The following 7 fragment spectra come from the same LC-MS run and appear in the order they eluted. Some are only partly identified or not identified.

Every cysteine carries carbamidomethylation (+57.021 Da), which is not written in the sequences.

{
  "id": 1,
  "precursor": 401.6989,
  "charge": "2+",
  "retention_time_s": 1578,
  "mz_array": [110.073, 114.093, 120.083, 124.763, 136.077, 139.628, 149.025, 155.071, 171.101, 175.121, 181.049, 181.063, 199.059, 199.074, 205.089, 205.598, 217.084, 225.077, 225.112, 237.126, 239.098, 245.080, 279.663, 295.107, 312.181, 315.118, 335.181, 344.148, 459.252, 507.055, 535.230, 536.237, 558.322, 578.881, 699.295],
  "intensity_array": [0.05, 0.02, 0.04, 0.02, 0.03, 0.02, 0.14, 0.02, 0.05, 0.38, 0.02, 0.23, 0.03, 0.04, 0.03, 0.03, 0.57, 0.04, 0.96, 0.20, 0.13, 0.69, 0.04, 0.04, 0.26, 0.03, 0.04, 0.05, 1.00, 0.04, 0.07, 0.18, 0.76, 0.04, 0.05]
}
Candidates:
1. N[+0.9840]EVFHR (0.90)
Peaks accounted for: 175.121: y1 +R, 312.181: y2 +H, 459.252: y3 +F, 558.322: y4 +V, 279.663: y4++, 245.080: b2 +N[+0.9840]E, 344.148: b3 +V, 335.181: y5-H2O++, 217.084: a2, 110.073: imm H, 120.083: imm F

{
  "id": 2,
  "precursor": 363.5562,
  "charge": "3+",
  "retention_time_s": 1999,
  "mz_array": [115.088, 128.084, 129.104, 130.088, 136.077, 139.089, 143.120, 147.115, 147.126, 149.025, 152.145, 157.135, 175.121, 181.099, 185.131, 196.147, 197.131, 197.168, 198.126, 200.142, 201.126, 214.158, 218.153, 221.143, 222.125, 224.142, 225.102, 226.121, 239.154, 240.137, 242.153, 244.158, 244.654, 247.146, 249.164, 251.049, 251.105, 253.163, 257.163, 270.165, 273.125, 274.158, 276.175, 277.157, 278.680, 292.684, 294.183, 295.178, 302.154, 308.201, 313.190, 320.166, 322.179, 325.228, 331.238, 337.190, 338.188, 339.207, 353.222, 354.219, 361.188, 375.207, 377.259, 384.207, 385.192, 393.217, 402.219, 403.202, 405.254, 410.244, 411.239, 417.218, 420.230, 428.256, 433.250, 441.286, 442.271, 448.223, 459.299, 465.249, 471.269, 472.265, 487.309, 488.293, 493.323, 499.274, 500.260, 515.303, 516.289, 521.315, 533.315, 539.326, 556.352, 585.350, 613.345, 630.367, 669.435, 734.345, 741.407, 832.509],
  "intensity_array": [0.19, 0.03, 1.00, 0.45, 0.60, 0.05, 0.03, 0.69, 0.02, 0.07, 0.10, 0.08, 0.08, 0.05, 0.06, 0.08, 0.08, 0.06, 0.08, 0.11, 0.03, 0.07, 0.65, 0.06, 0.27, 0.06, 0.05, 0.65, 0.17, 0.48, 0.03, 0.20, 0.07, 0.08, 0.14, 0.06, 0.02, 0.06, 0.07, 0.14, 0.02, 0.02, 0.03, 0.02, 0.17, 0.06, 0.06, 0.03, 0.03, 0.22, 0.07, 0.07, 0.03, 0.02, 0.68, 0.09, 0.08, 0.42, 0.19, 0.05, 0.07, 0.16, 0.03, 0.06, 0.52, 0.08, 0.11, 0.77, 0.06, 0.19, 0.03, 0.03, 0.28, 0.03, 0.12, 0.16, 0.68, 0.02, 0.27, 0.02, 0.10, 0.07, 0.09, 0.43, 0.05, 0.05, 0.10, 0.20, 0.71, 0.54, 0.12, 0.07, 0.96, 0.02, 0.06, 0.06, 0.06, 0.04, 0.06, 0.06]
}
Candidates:
1. QKYLPQLAK (0.99)
Peaks accounted for: 147.115: y1 +K, 218.153: y2 +A, 331.238: y3 +L, 459.299: y4 +Q, 556.352: y5 +P, 278.680: y5++, 669.435: y6 +L, 832.509: y7 +Y, 257.163: b2 +QK, 420.230: b3 +Y, 533.315: b4 +L, 630.367: b5 +P, 129.104: y1-H2O, 130.088: y1-NH3, 200.142: y2-H2O, 201.126: y2-NH3, 441.286: y4-H2O, 442.271: y4-NH3, 539.326: y5-NH3, 270.165: y5-NH3++, 239.154: b2-H2O, 240.137: b2-NH3, 402.219: b3-H2O, 403.202: b3-NH3, 515.303: b4-H2O, 516.289: b4-NH3, 613.345: b5-NH3, 741.407: b6-NH3, 157.135: LA-CO internal, 185.131: LA internal, 198.126: PQ-CO internal, 214.158: QL-CO internal, 226.121: PQ internal, 242.153: QL internal, 249.164: YL-CO internal, 277.157: YL internal, 313.190: QLA internal, 339.207: LPQ internal, 405.254: KYL internal, 410.244: PQLA internal, 136.077: imm Y

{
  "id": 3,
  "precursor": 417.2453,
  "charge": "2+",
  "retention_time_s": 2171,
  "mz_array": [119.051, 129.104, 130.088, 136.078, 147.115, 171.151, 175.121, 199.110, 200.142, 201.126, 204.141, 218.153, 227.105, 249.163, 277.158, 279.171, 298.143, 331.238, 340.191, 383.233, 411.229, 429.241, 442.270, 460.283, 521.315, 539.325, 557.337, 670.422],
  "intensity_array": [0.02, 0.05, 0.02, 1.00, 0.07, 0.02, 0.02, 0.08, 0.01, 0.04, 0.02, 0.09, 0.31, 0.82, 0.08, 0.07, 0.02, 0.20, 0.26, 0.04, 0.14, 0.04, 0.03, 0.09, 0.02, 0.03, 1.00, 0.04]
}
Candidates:
1. YLPQ[+0.9840]LAK (0.50)
2. YIPQ[+0.9840]LAK (0.50)
These differ only by I and L, which have the same mass.
Peaks accounted for (top candidate): 147.115: y1 +K, 218.153: y2 +A, 331.238: y3 +L, 460.283: y4 +Q[+0.9840], 557.337: y5 +P, 279.171: y5++, 670.422: y6 +L, 277.158: b2 +YL, 129.104: y1-H2O, 130.088: y1-NH3, 200.142: y2-H2O, 201.126: y2-NH3, 442.270: y4-H2O, 249.163: a2, 199.110: PQ[+0.9840]-CO internal, 227.105: PQ[+0.9840] internal, 340.191: LPQ[+0.9840] internal, 411.229: PQ[+0.9840]LA internal, 136.078: imm Y

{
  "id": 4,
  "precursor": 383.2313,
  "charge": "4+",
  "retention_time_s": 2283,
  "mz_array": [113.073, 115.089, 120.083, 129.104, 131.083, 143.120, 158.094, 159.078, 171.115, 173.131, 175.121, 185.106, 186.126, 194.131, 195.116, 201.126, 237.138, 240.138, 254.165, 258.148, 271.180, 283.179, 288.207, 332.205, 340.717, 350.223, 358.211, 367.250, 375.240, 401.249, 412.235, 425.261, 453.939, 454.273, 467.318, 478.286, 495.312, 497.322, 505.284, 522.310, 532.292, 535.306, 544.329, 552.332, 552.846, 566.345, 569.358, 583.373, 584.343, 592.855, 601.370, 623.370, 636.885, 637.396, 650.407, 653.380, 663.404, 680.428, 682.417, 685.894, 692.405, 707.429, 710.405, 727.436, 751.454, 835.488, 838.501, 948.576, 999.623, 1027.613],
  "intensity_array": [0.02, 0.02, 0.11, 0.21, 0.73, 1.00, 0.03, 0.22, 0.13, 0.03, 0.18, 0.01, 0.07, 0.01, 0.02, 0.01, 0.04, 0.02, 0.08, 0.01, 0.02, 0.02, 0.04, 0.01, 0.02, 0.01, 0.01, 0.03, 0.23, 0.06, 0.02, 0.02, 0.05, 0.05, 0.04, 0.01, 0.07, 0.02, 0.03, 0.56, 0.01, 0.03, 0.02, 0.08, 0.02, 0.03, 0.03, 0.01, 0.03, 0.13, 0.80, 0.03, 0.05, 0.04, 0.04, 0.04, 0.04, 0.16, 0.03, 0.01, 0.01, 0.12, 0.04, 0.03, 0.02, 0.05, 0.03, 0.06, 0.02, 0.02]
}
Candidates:
1. GLSAPRIQGKFSLR (0.99)
Peaks accounted for: 175.121: y1 +R, 288.207: y2 +L, 375.240: y3 +S, 522.310: y4 +F, 650.407: y5 +K, 707.429: y6 +G, 835.488: y7 +Q, 948.576: y8 +I, 552.846: y9++ +R, 601.370: y10++ +P, 401.249: y10+++, 636.885: y11++ +A, 453.939: y12+++ +S, 171.115: b2 +GL, 258.148: b3 +S, 158.094: y1-NH3, 271.180: y2-NH3, 358.211: y3-NH3, 505.284: y4-NH3, 544.329: y9-NH3++, 592.855: y10-NH3++, 240.138: b3-H2O, 143.120: a2, 131.083: SA-CO internal, 159.078: SA internal, 173.131: LS-CO internal, 186.126: GK internal, 201.126: LS internal, 254.165: PR internal, 367.250: PRI internal, 412.235: SAPR internal, 495.312: PRIQ internal, 552.332: PRIQG internal, 680.428: PRIQGK internal, 120.083: imm F, 454.273: y12+++ 13C

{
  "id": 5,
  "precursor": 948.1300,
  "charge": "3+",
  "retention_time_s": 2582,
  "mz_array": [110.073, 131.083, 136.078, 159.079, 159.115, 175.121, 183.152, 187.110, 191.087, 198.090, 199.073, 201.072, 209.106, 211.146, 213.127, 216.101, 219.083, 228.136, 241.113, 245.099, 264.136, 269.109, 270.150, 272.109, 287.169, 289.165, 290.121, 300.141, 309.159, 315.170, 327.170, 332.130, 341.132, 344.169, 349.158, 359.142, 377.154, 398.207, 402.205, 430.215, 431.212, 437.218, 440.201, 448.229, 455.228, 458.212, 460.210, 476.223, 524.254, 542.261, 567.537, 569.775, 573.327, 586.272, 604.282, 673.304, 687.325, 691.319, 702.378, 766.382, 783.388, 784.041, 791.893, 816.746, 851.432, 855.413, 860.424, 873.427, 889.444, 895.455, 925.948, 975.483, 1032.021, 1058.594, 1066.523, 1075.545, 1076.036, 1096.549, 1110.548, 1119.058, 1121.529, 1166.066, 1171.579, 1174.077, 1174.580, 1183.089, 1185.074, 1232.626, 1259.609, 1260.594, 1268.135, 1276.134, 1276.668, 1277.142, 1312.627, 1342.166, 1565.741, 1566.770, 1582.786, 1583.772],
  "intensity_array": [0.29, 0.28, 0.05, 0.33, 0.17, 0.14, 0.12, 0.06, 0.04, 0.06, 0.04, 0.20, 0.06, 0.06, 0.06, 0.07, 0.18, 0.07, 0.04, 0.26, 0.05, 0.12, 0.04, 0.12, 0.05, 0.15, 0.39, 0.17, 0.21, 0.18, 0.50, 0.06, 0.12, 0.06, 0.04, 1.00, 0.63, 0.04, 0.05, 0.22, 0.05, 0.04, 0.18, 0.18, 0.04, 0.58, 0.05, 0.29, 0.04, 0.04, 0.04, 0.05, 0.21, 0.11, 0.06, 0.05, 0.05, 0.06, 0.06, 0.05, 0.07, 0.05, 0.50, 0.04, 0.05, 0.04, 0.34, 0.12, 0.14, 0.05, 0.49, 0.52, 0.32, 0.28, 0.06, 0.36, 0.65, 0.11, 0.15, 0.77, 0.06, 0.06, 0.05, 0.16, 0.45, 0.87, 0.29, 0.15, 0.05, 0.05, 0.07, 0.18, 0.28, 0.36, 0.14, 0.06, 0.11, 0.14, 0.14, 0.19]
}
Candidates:
1. SAMSVQSSLVM[+15.9949]HPIYAYGSEEQRQK (0.90)
Peaks accounted for: 1277.142: y22++, 159.079: b2 +SA, 290.121: b3 +M, 377.154: b4 +S, 476.223: b5 +V, 604.282: b6 +Q, 691.319: b7 +S, 1268.135: y22-H2O++, 272.109: b3-H2O, 359.142: b4-H2O, 458.212: b5-H2O, 586.272: b6-H2O, 673.304: b7-H2O, 873.427: b9-H2O, 131.083: a2, 349.158: a4, 448.229: a5, 315.170: SVQ internal, 402.205: SVQS internal, 110.073: imm H, 136.078: imm Y

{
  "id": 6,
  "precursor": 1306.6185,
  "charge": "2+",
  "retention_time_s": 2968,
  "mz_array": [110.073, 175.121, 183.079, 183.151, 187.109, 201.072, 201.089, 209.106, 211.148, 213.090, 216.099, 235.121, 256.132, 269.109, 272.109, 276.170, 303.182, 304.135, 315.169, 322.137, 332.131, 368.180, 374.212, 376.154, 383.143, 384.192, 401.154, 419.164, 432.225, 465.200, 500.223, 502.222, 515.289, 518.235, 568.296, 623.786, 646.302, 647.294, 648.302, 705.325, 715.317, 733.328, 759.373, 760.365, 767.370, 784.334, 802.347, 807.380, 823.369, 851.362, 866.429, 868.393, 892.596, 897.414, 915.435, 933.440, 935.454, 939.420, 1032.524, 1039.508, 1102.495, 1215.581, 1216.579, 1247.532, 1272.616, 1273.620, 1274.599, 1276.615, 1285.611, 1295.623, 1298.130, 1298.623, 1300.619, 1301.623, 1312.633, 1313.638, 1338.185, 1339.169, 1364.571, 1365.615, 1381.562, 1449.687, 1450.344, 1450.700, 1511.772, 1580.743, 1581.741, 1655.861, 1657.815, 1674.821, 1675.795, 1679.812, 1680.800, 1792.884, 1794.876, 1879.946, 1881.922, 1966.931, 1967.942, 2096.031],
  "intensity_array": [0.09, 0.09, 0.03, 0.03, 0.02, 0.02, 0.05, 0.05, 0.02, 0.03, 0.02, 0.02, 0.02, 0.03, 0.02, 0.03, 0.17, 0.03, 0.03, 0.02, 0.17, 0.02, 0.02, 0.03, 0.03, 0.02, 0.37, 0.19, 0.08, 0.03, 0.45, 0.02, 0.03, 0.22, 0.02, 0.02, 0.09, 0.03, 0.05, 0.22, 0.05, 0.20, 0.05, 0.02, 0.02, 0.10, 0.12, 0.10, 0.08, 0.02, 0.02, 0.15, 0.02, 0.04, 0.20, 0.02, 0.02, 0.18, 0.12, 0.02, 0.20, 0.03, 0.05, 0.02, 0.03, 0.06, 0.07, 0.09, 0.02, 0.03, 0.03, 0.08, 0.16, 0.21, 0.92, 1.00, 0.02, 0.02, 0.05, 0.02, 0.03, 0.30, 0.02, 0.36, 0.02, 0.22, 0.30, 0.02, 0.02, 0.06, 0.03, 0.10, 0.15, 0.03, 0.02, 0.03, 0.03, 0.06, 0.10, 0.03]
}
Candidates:
1. [+42.0106]-SAMSVQSSLVMHPIYAYGSEEQR (0.99)
Peaks accounted for: 175.121: y1 +R, 303.182: y2 +Q, 432.225: y3 +E, 648.302: y5 +SE, 705.325: y6 +G, 868.393: y7 +Y, 939.420: y8 +A, 1102.495: y9 +Y, 1215.581: y10 +I, 1312.633: y11 +P, 1449.687: y12 +H, 1580.743: y13 +M, 1679.812: y14 +V, 1792.884: y15 +L, 201.089: b2 +[+42.0106]-SA, 332.131: b3 +M, 419.164: b4 +S, 518.235: b5 +V, 733.328: b7 +QS, 933.440: b9 +SL, 1032.524: b10 +V, 1300.619: b12 +MH, 851.362: y7-NH3, 1039.508: y18-NH3++, 183.079: b2-H2O, 401.154: b4-H2O, 500.223: b5-H2O, 715.317: b7-H2O, 802.347: b8-H2O, 915.435: b9-H2O, 304.135: a3, 1272.616: a12, 183.151: PI-CO internal, 187.109: SV internal, 211.148: PI internal, 216.099: QS internal, 235.121: HP internal, 269.109: MH internal, 315.169: SVQ internal, 368.180: VMH internal, 374.212: PIY internal, 110.073: imm H, 1301.623: b12 13C, 1313.638: y11 13C, 1450.700: y12 13C, 1581.741: y13 13C

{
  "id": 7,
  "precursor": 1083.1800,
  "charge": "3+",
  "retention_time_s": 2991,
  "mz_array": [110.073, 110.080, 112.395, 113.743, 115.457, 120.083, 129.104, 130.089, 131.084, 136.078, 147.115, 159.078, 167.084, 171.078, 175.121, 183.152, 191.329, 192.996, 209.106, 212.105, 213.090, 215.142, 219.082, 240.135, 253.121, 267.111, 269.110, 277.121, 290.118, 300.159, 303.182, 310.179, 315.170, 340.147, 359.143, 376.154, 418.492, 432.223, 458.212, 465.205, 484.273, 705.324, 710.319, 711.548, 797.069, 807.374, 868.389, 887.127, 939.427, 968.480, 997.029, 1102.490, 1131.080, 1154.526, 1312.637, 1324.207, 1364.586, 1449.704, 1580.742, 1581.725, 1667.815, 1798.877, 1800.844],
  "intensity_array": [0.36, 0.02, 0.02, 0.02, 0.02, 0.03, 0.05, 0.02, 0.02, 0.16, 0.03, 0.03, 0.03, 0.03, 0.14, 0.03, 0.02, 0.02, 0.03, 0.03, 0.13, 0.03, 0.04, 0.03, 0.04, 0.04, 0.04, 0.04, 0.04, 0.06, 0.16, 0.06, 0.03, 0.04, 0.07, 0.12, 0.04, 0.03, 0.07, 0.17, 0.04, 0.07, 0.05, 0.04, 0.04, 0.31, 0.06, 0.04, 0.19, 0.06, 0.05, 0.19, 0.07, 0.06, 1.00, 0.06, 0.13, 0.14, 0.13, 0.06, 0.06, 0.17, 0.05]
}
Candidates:
1. VDSGYRSAMSVQSSLVMHPIYAYGSEEQR (0.90)
Peaks accounted for: 175.121: y1 +R, 303.182: y2 +Q, 432.223: y3 +E, 705.324: y6 +GSE, 868.389: y7 +Y, 939.427: y8 +A, 1102.490: y9 +Y, 1312.637: y11 +PI, 1449.704: y12 +H, 1580.742: y13 +M, 1667.815: b16, 1798.877: b17 +M, 968.480: b18++ +H, 131.084: SA-CO internal, 159.078: SA internal, 219.082: MS internal, 269.110: MH internal, 290.118: SAM internal, 315.170: SVQ internal, 110.073: imm H, 136.078: imm Y

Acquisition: The sample was taken from Homo sapiens. Proteins were proteolysed with trypsin. How were the ions fragmented? By HCD.